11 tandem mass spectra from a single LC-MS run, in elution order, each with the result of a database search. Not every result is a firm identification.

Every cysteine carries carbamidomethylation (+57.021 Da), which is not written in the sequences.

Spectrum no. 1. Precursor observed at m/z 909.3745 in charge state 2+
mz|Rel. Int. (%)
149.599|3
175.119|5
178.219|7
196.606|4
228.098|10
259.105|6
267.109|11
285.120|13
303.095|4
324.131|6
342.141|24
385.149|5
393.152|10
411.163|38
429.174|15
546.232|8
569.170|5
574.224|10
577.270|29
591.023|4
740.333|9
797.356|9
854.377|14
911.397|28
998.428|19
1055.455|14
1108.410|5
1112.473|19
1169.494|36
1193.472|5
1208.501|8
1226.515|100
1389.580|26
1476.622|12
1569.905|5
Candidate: (+26.02)-GGSGGSYGGGGSGGGYGGGSGSR
Probability correct: 85%
Runners-up: none close
Matched intensity: 88% | Cleavages seen: 15 of 22 | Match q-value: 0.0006 | Protein: Keratin, type I cytoskeletal 9 (KRT9, P35527) | Location: 491-513 | Measured neutral mass: 1816.734 Da
Peaks accounted for: 175.119 y1 | 228.098 b3 | 259.105 int(GSGG) | 267.109 b4-H2O | 285.120 b4 | 324.131 b5-H2O | 342.141 b5 | 411.163 b6-H2O | 429.174 b6 | 574.224 b7-H2O | 577.270 y7 | 740.333 y8 | 797.356 y9 | 854.377 y10 | 911.397 y11 | 998.428 y12 | 1055.455 y13 | 1112.473 y14 | 1169.494 y15 | 1208.501 y16-H2O | 1226.515 y16 | 1389.580 y17 | 1476.622 y18

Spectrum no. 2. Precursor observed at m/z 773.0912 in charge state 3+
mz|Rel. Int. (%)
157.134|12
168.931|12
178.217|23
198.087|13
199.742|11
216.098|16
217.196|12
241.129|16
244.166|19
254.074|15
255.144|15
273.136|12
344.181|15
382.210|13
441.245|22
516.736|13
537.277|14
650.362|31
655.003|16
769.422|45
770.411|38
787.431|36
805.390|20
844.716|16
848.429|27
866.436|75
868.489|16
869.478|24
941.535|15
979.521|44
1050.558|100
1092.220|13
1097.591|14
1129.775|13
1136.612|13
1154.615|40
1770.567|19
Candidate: NTLAHLSEIALGGTAVGTGLNT(-18.01)PK
Probability correct: 80%
Runners-up: NTLAHLSEIALGGTAVGT(-18.01)GLNTPK (5%)
The doubt is over which residue is modified.
Protein: Fumarate hydratase class II (fumC, A5FAJ1) | Location: 218-241 | Measured neutral mass: 2316.252 Da
Peaks accounted for for the first candidate: 198.087 b2-H2O | 216.098 b2 | 244.166 y2 | 382.210 b4-H2O | 441.245 y4 | 537.277 b5 | 650.362 b6 | 769.422 y8 | 848.429 b8-H2O | 866.436 b8 | 868.489 y9 | 979.521 b9 | 1050.558 b10 | 1097.591 y12 | 1136.612 y13-H2O | 1154.615 y13

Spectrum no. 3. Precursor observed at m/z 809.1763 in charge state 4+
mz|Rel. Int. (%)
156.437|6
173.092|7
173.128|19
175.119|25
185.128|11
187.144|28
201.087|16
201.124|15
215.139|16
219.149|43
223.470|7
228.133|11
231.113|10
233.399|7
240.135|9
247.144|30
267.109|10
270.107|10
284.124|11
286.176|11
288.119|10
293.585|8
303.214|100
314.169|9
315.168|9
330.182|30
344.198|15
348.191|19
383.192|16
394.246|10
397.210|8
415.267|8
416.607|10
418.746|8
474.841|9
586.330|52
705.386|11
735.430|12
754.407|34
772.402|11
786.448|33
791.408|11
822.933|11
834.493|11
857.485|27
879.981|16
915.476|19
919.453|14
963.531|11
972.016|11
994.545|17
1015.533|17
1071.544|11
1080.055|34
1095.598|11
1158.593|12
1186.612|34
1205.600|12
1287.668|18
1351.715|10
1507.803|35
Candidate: VFTLAESLGGVESLANHPALMTHASIPADKR as its M+1 isotope
Probability correct: 99%
Runners-up: none close
Matched intensity: 76% | Cleavages seen: 17 of 30 | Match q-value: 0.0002 | Protein: Cystathionine gamma-lyase (Fjoh_0710, A5FM18) | Location: 319-349 | Measured neutral mass: 3232.676 Da (M+1 peak)
Peaks accounted for: 173.092 int(AE-CO) | 173.128 int(SL-CO) | 175.119 y1 | 185.128 int(LA) | 187.144 int(TL-CO) | 201.087 int(AE) | 201.124 int(SL) | 215.139 int(TL) | 219.149 a2 | 228.133 int(LGG) | 247.144 b2 | 270.107 int(AES-H2O) | 284.124 int(PAD) | 286.176 int(TLA) | 288.119 int(AES) | 303.214 y2 | 314.169 int(LAE) | 315.168 int(ADK) | 330.182 b3-H2O | 348.191 b3 | 397.210 int(IPAD) | 586.330 y5 | 754.407 y14 2+ | 772.402 y22 3+ | 786.448 y7 | 791.408 y23 3+ | 822.933 y15 2+ | 857.485 y8 | 915.476 y17 2+ | 972.016 y18 2+ | 994.545 y9 | 1015.533 y19 2+ | 1071.544 y20-NH3 2+ | 1080.055 y20 2+ | 1095.598 y10 | 1186.612 y23 2+ | 1507.803 y14

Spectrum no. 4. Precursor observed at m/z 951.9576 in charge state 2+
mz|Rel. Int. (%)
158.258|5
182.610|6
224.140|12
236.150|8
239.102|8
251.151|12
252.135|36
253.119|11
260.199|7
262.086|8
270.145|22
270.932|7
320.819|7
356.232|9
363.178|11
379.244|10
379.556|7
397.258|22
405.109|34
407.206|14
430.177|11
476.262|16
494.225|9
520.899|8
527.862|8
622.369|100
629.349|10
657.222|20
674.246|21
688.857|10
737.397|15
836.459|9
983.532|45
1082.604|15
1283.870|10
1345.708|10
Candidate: (+42.01)-INCEDFVFVDPQHLK
Probability correct: 80%
Runners-up: none close
Measured neutral mass: 1901.901 Da
Peaks accounted for: 251.151 int(HL) | 252.135 b2-H2O | 253.119 b2-NH3 | 260.199 y2 | 270.145 b2 | 363.178 int(PQH) | 379.244 y3-H2O | 397.258 y3 | 405.109 int(CED) | 430.177 b3 | 476.262 int(PQHL) | 622.369 y5 | 657.222 b5-NH3 | 674.246 b5 | 737.397 y6 | 836.459 y7 | 983.532 y8 | 1082.604 y9

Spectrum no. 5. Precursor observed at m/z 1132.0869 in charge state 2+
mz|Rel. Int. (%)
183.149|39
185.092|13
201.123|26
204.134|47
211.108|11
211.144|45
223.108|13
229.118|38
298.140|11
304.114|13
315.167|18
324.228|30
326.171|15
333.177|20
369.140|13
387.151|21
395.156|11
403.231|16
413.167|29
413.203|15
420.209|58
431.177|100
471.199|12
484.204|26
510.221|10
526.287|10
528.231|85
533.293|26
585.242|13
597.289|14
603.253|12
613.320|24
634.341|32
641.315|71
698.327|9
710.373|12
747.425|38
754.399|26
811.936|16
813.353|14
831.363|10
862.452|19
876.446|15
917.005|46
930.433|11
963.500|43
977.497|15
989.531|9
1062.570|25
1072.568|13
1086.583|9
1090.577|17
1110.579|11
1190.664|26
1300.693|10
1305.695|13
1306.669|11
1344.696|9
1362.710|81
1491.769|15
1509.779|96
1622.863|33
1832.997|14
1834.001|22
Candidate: (+26.02)-TTSDPIIFGDKVTDLTLSEGK
Probability correct: 90%
Runners-up: none close
Matched intensity: 79% | Cleavages seen: 17 of 20 | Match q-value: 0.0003 | Protein: Hypothetical lipoprotein (Fjoh_0405, A5FMX3) | Location: 76-96 | Measured neutral mass: 2262.159 Da
Peaks accounted for: 183.149 int(PI-CO) | 201.123 a2 | 204.134 y2 | 211.108 b2-H2O | 211.144 int(PI) | 229.118 b2 | 298.140 b3-H2O | 304.114 int(TSD) | 315.167 y3-H2O | 324.228 int(PII) | 326.171 int(DPI) | 333.177 y3 | 413.167 b4-H2O | 413.203 int(SDPI) | 420.209 y4 | 431.177 b4 | 510.221 b5-H2O | 528.231 b5 | 533.293 y5 | 613.320 a6 | 634.341 y6 | 641.315 b6 | 747.425 y7 | 754.399 b7 | 811.936 y15 2+ | 862.452 y8 | 917.005 y17 2+ | 963.500 y9 | 1062.570 y10 | 1190.664 y11 | 1305.695 y12 | 1344.696 y13-H2O | 1362.710 y13 | 1491.769 y14-H2O | 1509.779 y14 | 1622.863 y15 | 1832.997 y17 | 1834.001 y17 isotope

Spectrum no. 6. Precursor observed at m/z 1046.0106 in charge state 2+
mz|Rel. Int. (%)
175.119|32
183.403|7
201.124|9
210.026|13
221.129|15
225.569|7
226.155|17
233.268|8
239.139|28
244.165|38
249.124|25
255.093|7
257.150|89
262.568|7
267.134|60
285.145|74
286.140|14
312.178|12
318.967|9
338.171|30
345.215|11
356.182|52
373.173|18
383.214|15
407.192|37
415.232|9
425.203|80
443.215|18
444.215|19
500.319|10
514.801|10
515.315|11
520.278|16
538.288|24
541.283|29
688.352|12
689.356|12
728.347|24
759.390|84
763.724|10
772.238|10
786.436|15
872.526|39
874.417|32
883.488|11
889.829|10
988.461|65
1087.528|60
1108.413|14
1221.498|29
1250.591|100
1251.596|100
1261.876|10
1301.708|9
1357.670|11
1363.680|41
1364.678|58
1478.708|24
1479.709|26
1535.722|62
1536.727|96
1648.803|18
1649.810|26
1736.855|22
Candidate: (+42.01)-ELASLGDIYVNDAFGTAHR
Probability correct: 65%
Runners-up: none close
Measured neutral mass: 2090.007 Da
Peaks accounted for: 175.119 y1 | 201.124 int(SL) | 257.150 a2 | 267.134 b2-H2O | 285.145 b2 | 286.140 int(LGD) | 312.178 y2 | 338.171 b3-H2O | 356.182 b3 | 373.173 int(SLGD) | 383.214 y3 | 425.203 b4-H2O | 443.215 b4 | 538.288 b5-H2O | 541.283 y5 | 688.352 y6 | 728.347 b7 | 759.390 y7 | 874.417 y8 | 988.461 y9 | 1087.528 y10 | 1250.591 y11 | 1251.596 y11 isotope | 1363.680 y12 | 1364.678 y12 isotope | 1478.708 y13 | 1479.709 y13 isotope | 1535.722 y14 | 1536.727 y14 isotope | 1648.803 y15 | 1649.810 y15 isotope

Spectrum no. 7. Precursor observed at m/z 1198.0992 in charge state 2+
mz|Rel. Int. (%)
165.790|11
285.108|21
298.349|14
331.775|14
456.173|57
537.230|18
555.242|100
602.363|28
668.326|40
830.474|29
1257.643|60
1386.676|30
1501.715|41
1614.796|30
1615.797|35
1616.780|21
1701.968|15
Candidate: (+26.02)-EEGNVLLLDEPTNDLDVNTLR
Probability correct: 90%
Runners-up: none close
Matched intensity: 87% | Cleavages seen: 10 of 20 | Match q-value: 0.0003 | Protein: Energy-dependent translational throttle protein EttA (ettA, A5FFT5) | Location: 470-490 | Measured neutral mass: 2394.184 Da
Peaks accounted for: 285.108 b2 | 456.173 b4 | 537.230 b5-H2O | 555.242 b5 | 602.363 y5 | 668.326 b6 | 830.474 y7 | 1257.643 y11 | 1386.676 y12 | 1501.715 y13 | 1614.796 y14 | 1615.797 y14 isotope

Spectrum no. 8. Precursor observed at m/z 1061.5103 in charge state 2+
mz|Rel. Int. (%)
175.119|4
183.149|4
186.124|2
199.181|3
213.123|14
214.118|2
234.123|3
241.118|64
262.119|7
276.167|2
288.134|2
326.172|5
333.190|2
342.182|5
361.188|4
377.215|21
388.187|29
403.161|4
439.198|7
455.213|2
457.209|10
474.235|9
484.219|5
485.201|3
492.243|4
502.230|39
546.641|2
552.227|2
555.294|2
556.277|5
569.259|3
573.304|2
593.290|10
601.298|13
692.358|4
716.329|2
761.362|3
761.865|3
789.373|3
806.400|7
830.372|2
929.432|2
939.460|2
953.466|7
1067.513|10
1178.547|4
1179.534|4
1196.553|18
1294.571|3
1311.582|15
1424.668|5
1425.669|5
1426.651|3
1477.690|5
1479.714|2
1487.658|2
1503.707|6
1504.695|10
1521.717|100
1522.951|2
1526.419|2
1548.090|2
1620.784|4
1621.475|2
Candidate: (+26.02)-VDFNVPLDENFNVTDTTR
Probability correct: 85%
Runners-up: none close
Matched intensity: 86% | Cleavages seen: 16 of 17 | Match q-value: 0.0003 | Protein: Phosphoglycerate kinase (pgk, A1E5U7) | Location: 18-35 | Measured neutral mass: 2121.006 Da
Peaks accounted for: 175.119 y1 | 186.124 int(NV-CO) | 213.123 a2 | 214.118 int(NV) | 234.123 int(FN-CO) | 241.118 b2 | 262.119 int(FN) | 276.167 y2 | 326.172 int(PLD) | 361.188 int(FNV) | 377.215 y3 | 388.187 b3 | 455.213 int(PLDE) | 474.235 y4-H2O | 484.219 b4-H2O | 485.201 b4-NH3 | 492.243 y4 | 502.230 b4 | 569.259 int(PLDEN) | 573.304 a5 | 593.290 y5 | 601.298 b5 | 692.358 y6 | 716.329 int(PLDENF) | 761.362 y13 2+ | 761.865 y13 2+ isotope | 789.373 y7-NH3 | 806.400 y7 | 953.466 y8 | 1067.513 y9 | 1178.547 y10-H2O | 1179.534 y10-NH3 | 1196.553 y10 | 1311.582 y11 | 1424.668 y12 | 1425.669 y12 isotope | 1503.707 y13-H2O | 1504.695 y13-NH3 | 1521.717 y13 | 1620.784 y14

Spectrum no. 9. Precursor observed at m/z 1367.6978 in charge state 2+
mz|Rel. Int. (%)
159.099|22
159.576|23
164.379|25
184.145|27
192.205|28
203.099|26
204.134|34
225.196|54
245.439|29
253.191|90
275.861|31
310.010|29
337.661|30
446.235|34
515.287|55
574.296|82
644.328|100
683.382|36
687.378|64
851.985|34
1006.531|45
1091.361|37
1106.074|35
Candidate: (+26.02)-ILFDEVNTTFTHGNIYGVIGANGAGK
Probability correct: 40%
Runners-up: none close
Measured neutral mass: 2733.381 Da
Peaks accounted for: 204.134 y2 | 225.196 a2 | 253.191 b2 | 446.235 y5 | 515.287 b4 | 574.296 y7 | 644.328 b5 | 687.378 y8 | 1006.531 y11

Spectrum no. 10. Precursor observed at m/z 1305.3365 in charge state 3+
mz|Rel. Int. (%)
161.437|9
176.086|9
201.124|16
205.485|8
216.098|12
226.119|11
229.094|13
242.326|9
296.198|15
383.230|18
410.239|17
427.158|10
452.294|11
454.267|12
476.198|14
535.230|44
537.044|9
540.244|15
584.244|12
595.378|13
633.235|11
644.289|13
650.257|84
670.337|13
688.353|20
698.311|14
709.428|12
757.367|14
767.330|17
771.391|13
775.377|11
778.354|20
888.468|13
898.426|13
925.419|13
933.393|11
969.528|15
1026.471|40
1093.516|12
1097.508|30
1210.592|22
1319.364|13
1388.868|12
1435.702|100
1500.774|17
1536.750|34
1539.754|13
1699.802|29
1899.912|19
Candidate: ITNNNSASIISLVTASTDLVSLYTPQLATFKN(+0.98)NNCK
Probability correct: 60%
Runners-up: ITNNNSASIISLVTASTDLVSLYTPQLATFKNN(+0.98)NCK (10%); ITNNNSASIISLVTASTDLVSLYTPQLATFKNNN(+0.98)CK (10%)
The doubt is over which residue is modified.
Measured neutral mass: 3912.988 Da
Peaks accounted for for the first candidate: 201.124 int(SI) | 216.098 int(TN) | 226.119 int(PQ) | 229.094 int(NN) | 410.239 int(PQLA) | 535.230 y4 | 540.244 b5-NH3 | 633.235 y5-NH3 | 650.257 y5 | 698.311 b7-NH3 | 778.354 y6 | 898.426 b9-NH3 | 925.419 y7 | 1026.471 y8 | 1097.508 y9 | 1210.592 y10 | 1435.702 y12 | 1536.750 y13 | 1699.802 y14 | 1899.912 y16

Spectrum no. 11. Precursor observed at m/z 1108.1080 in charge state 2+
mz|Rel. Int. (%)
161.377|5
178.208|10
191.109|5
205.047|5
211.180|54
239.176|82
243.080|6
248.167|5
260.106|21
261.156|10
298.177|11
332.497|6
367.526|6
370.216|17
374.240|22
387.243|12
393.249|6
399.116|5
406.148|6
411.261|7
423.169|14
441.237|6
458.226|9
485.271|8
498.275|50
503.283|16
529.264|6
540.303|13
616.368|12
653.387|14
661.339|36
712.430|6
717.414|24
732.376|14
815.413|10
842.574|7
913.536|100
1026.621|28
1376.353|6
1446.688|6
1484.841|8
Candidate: (+26.02)-LVMQYATENIIPVTLELGGK
Probability correct: 90%
Runners-up: none close
Matched intensity: 82% | Cleavages seen: 12 of 19 | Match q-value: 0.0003 | Protein: Aldehyde dehydrogenase (Fjoh_2967, A5FFM7) | Location: 242-261 | Measured neutral mass: 2214.201 Da
Peaks accounted for: 211.180 a2 | 239.176 b2 | 260.106 int(MQ) | 261.156 y3 | 298.177 int(PVT) | 370.216 b3 | 374.240 y4 | 411.261 int(IPVT) | 423.169 int(MQY) | 458.226 int(TENI) | 485.271 y5-H2O | 498.275 b4 | 503.283 y5 | 540.303 int(PVTLE) | 616.368 y6 | 653.387 int(PVTLEL) | 661.339 b5 | 717.414 y7 | 732.376 b6 | 815.413 b7-H2O | 913.536 y9 | 1026.621 y10

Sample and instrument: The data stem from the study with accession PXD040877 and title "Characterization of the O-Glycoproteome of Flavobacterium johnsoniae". Species of origin: Flavobacterium johnsoniae UW101. The study characterises the O-glycoproteome of the gliding Bacteroidota bacterium Flavobacterium johnsoniae, identifying glycosylation sites and the major glycan structure. Cells were fractionated into membrane (cell envelope), soluble and culture fluid fractions. Each fraction was separated by SDS-PAGE into 12 bands and analysed. The sample: strain: UW101; extract: SDS-PAGE gel bands, trypsin digest. For digestion, trypsin was used. The experiment used Orbitrap Fusion Lumos as its mass spectrometer.